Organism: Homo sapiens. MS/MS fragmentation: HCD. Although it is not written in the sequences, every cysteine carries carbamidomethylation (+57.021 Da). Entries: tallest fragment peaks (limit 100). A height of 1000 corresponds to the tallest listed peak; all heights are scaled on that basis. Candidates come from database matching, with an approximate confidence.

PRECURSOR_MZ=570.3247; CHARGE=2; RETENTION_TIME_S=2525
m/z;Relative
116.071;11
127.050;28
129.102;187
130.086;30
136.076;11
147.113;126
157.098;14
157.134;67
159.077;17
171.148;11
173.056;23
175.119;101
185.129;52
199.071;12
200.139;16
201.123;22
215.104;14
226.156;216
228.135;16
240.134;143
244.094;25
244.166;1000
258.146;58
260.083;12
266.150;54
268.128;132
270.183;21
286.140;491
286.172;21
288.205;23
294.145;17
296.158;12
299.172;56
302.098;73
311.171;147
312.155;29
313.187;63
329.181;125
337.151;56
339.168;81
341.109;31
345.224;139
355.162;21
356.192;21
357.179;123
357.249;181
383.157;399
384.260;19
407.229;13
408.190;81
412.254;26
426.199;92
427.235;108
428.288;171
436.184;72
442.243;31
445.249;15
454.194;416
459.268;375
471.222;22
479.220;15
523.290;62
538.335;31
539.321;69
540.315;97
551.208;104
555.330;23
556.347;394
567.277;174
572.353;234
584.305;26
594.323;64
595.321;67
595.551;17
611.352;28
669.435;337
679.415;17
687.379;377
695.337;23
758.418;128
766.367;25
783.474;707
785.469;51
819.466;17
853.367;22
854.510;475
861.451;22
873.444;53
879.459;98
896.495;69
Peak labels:
y1-H2O	129.102
y1-NH3	130.086
y1	147.113
internal LA-CO	157.134
b2	173.056
internal LA	185.129
internal NI-CO	200.139
y2-H2O	226.156
internal NI	228.135
y2	244.166
a3	258.146
b3-H2O	268.128
b3	286.140
internal LAN	299.172
internal IQA	313.187
a4	329.181
b4-H2O	339.168
internal NIQ	356.192
b4	357.179
y3	357.249
internal LANI	412.254
y4	428.288
b5-NH3	454.194
b5	471.222
y5-NH3	539.321
y5	556.347
b6-NH3	567.277
b6	584.305
y6	669.435
b7-NH3	695.337
b8-NH3	766.367
y7	783.474
y8	854.510
b9-NH3	879.459
b9	896.495
Potential peptides:
1) GDLANIQALPK	near certain
Modifications: none; Molecular formula: C50H86N14O16; Mass error: +0.2 ppm; Bonds covered: 9 of 10; From protein: AFG2-interacting ribosome maturation factor (AIRIM, Q9NX04); Observed mass: 1138.635 Da